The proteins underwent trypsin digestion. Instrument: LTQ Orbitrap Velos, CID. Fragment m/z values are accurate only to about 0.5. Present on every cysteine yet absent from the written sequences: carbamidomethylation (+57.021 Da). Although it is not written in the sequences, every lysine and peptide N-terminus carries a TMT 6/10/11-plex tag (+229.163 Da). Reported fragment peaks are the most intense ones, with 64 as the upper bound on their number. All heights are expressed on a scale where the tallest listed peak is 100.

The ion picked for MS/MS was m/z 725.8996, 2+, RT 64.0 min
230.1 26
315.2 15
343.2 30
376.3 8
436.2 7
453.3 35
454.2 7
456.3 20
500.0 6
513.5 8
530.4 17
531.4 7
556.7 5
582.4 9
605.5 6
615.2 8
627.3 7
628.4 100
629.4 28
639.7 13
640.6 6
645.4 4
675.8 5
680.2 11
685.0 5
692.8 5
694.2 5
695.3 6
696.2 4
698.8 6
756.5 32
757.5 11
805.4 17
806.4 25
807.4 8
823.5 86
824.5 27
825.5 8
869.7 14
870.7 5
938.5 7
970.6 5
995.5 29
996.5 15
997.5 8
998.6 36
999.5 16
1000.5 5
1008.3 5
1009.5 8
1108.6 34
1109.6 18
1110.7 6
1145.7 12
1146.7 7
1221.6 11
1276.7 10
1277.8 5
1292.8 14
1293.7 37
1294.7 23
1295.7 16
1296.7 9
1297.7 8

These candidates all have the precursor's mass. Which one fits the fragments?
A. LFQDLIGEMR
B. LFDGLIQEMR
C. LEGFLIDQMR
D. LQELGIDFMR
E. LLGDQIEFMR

Answer: E

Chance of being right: 0.99
Peak labels:
a1+	315.2
b1+	343.2
y3-NH3+	436.2
y3+	453.3
y3+ isotope	454.2
b2+	456.3
b3+	513.5
y4+	582.4
b4+	628.4
b4+ isotope	629.4
y5+	695.3
b5+	756.5
b5+ isotope	757.5
y6-H2O+	805.4
y6-NH3+	806.4
y6-NH3+ isotope	807.4
y6+	823.5
y6+ isotope	824.5
b6+	869.7
b6+ isotope	870.7
y7+	938.5
a7+	970.6
y8+	995.5
y8+ isotope	996.5
b7+	998.6
b7+ isotope	999.5
y9+	1108.6
y9+ isotope	1109.6
b8+	1145.7
b8+ isotope	1146.7
b9+	1276.7
b9+ isotope	1277.8